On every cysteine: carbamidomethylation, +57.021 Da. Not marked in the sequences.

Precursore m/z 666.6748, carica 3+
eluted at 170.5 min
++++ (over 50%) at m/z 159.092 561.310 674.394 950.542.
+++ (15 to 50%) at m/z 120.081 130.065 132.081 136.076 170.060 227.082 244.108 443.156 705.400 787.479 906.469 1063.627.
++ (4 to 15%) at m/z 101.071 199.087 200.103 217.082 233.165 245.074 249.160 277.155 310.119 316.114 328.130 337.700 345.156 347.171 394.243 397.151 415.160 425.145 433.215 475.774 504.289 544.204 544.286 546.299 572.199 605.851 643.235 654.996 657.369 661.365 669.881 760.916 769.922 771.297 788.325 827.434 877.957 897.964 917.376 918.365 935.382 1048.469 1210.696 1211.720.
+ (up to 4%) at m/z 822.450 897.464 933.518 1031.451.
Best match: WGTDEAQFIYILGNRSK
Posterior probability: 99%
Mods: none
Molecular formula: C91H136N24O27
Calculated mass: 1997.0007 Da
Precursor mass error: +0.9 ppm
Matched intensity: 76%
Protein match: Annexin A6 (ANXA6, P08133)
Position in protein: 192-208
Marked peaks:
ion	m/z
imm(W)	159.092
y5+	561.310
y6+	674.394
y8+	950.542
imm(Y)	136.076
imm(F)	120.081
y7+	787.479
y16++	906.469
y12++	705.400
y9+	1063.627
b2+	244.108
y10+	1210.696
y13++	769.922
y15++	877.957
b8-NH3+	918.365
int IY-CO	249.160
y14++	827.434
y8++	475.774
y11++	669.881
y6++	337.700
int AQ	200.103
int TD	217.082
b8+	935.382
b7-NH3+	771.297
b7+	788.325
int AQF	347.171
y11-NH3++	661.365
y5-NH3+	544.286
y10++	605.851
int IY	277.155
y7++	394.243
y4+	504.289
y16-H2O++ isotope	897.964
y13-H2O++	760.916
b8-H2O+	917.376
imm(Q)	101.071
int DEA	316.114
b3+	345.156
y6-NH3+	657.369
b9+	1048.469
y8-NH3+	933.518
y16-H2O++	897.464
b9-NH3+	1031.451

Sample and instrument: Species sampled: Homo sapiens. Recorded for this sample: method: Q Exactive, LC-MS/MS. Digestion enzyme: trypsin. Note that fragmentation was by HCD.